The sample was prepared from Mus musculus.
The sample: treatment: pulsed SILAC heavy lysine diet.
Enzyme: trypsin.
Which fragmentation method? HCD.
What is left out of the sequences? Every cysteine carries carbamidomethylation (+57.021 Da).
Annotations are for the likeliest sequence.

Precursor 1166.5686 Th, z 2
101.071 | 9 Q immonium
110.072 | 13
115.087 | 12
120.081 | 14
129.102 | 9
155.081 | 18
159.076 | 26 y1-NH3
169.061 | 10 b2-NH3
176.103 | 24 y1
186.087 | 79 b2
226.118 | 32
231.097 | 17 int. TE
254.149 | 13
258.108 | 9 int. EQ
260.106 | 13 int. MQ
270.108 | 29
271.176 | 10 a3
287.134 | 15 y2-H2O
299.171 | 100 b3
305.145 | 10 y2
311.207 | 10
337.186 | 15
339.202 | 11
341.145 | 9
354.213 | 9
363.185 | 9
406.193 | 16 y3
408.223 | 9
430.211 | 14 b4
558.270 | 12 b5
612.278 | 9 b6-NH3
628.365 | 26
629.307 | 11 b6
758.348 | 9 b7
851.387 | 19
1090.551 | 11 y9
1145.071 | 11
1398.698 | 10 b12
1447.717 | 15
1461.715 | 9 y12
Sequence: ANLMQAEIEELRASLEQTER(cit) (0.90)
Chemical formula: C96H162N28O37S
Monoisotopic mass: 2331.1376 Da
Source protein: Myosin-4 (Myh4, Q5SX39)
Protein positions: 1682-1701
Order not shown by the fragments: A1-N2, E9-L11, A13-Q17